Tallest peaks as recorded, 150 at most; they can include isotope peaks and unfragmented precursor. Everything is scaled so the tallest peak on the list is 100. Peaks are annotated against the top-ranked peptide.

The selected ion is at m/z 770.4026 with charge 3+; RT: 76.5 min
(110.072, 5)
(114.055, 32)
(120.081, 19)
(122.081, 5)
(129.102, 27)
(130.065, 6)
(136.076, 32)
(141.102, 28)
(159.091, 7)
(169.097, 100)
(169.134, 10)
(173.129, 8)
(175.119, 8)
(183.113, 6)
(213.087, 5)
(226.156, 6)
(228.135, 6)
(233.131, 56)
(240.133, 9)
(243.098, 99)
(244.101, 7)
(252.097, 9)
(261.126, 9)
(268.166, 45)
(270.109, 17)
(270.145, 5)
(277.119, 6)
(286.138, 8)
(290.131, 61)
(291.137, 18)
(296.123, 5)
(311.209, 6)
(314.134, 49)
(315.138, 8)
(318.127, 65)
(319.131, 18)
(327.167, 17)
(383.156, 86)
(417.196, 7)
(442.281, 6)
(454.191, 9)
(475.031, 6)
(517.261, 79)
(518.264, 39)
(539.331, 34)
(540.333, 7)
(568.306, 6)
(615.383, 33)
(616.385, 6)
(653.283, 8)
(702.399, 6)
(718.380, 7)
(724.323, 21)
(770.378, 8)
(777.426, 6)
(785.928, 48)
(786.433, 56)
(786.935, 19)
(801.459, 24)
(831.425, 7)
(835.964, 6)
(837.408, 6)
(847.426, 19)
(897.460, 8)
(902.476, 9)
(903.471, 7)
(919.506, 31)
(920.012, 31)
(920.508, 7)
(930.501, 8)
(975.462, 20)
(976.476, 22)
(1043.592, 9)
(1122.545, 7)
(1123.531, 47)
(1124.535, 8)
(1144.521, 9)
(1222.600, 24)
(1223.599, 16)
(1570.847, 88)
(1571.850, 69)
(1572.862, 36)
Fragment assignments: y5 = 615.38; y6 +W = 801.46; y7 +E = 930.50; y8 +L = 1043.59; y13 = 1570.85; y13^2 = 785.93; y16^2 +PAV = 919.51; b1 +(+42.01)-A = 114.06; b2 +E = 243.10; b3 +A = 314.13; y1-H2O = 129.10; b3-H2O = 296.12; b4-H2O = 383.16; b5-H2O = 454.19; a3 = 286.14; internal APA = 240.13; internal PAV = 268.17; internal STE = 318.13; internal ASAP = 327.17; internal WPKK = 540.33; Imm-W = 159.09; b2 iso1 = 244.10; b3 iso1 = 315.14; internal STE iso1 = 319.13; y5 iso1 = 616.39; y13^2 iso1 = 786.43; y13^2 iso2 = 786.94; y16^2 iso1 = 920.01; y16^2 iso2 = 920.51; y13 iso1 = 1571.85; y13 iso2 = 1572.86
Peptide matches:
1) (+42.01)-AEASAPAVPSTELLEWPKKDK (90%)
Mass error: -3.9 ppm | Protein match: Lactoylglutathione lyase (LOC101251054, A0A3Q7FS97) | Position in protein: 2-22 | Order taken from the database: S4-A5, P6-V8, P9-L13, P17-K21

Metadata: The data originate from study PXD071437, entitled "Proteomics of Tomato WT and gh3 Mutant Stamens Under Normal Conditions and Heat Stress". Species sampled: Solanum lycopersicum. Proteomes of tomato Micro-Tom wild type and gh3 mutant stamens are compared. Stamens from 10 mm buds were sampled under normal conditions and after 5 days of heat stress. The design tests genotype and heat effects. Stamens ground, lysed in SDT buffer, FASP tryptic digestion, nano-UPLC coupled to Q Exactive Plus orbitrap mass spectrometer. The sample: strain: Micro-Tom; material: stamens from 10 mm floral buds. Digest: trypsin.